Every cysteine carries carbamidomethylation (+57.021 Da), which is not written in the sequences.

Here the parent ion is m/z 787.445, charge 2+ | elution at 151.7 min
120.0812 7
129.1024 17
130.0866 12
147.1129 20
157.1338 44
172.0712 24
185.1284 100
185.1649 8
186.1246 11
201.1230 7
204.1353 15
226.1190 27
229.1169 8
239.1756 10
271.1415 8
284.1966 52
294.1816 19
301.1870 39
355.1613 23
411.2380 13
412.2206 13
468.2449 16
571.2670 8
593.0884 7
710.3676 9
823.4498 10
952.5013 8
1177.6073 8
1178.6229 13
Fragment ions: imm F 120.08, y1-H2O+ 129.10, y1-NH3+ 130.09, y1+ 147.11, a2+ 157.13, b2+ 185.13, internal LS 201.12, internal PQ 226.12, internal LD 229.12, b3+ 284.20, y2+ 294.18, internal PQE 355.16, y8-NH3++ 468.24, y6+ 710.37, y7+ 823.45, y8+ 952.50, y10+ 1177.61
Sequence: ALVLPQELSTLDFK, near certain
Modifications: none
Theoretical neutral mass: 1572.8763 Da
Matched intensity: 70%
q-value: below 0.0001
Observed mass: 1572.875 Da
Order not fixed by the main ion series: A1-L2, P5-Q6, S9-D12

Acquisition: The study covers Candida albicans and Proteus mirabilis HI4320. Sample conditions: strain: HI4320; medium: KBM cell culture medium; treatment: none (unconditioned medium); time: 5 h. Digested with trypsin. Instrument = Q Exactive HF.